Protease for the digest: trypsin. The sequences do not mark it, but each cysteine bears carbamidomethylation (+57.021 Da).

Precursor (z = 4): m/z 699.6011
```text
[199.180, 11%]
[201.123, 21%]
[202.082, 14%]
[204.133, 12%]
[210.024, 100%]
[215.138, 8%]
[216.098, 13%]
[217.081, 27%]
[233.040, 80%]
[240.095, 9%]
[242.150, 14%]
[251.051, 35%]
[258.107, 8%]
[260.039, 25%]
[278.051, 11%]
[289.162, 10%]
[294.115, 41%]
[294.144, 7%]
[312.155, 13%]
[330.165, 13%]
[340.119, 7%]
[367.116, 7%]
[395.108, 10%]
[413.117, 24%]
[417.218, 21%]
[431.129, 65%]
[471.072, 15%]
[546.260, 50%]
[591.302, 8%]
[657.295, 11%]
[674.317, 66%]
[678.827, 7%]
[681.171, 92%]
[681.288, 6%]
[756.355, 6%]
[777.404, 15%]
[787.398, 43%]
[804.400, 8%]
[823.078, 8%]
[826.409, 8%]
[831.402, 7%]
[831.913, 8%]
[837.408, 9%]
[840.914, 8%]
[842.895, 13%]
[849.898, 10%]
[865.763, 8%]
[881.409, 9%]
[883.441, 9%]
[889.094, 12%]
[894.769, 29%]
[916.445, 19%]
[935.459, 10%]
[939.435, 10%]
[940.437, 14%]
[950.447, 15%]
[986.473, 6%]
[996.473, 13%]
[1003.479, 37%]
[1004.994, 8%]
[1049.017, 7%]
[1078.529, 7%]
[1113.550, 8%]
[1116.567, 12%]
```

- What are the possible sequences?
  - ISELQEHIQEKESQLSELQEQNR	99%

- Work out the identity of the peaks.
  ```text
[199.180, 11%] unassigned
[201.123, 21%] b2
[202.082, 14%] unassigned
[204.133, 12%] unassigned
[210.024, 100%] unassigned
[215.138, 8%] unassigned
[216.098, 13%] unassigned
[217.081, 27%] unassigned
[233.040, 80%] unassigned
[240.095, 9%] unassigned
[242.150, 14%] unassigned
[251.051, 35%] unassigned
[258.107, 8%] unassigned
[260.039, 25%] unassigned
[278.051, 11%] unassigned
[289.162, 10%] y2
[294.115, 41%] unassigned
[294.144, 7%] unassigned
[312.155, 13%] b3-H2O
[330.165, 13%] b3
[340.119, 7%] unassigned
[367.116, 7%] unassigned
[395.108, 10%] unassigned
[413.117, 24%] unassigned
[417.218, 21%] y3
[431.129, 65%] unassigned
[471.072, 15%] unassigned
[546.260, 50%] y4
[591.302, 8%] unassigned
[657.295, 11%] y5-NH3
[674.317, 66%] y5
[678.827, 7%] unassigned
[681.171, 92%] unassigned
[681.288, 6%] unassigned
[756.355, 6%] unassigned
[777.404, 15%] unassigned
[787.398, 43%] y6
[804.400, 8%] unassigned
[823.078, 8%] unassigned
[826.409, 8%] unassigned
[831.402, 7%] b14-H2O++
[831.913, 8%] unassigned
[837.408, 9%] b7
[840.914, 8%] unassigned
[842.895, 13%] unassigned
[849.898, 10%] unassigned
[865.763, 8%] y21+++
[881.409, 9%] unassigned
[883.441, 9%] unassigned
[889.094, 12%] unassigned
[894.769, 29%] y22+++
[916.445, 19%] y7
[935.459, 10%] unassigned
[939.435, 10%] unassigned
[940.437, 14%] unassigned
[950.447, 15%] unassigned
[986.473, 6%] unassigned
[996.473, 13%] b17-NH3++
[1003.479, 37%] y8
[1004.994, 8%] b17++
[1049.017, 7%] unassigned
[1078.529, 7%] unassigned
[1113.550, 8%] unassigned
[1116.567, 12%] y9
```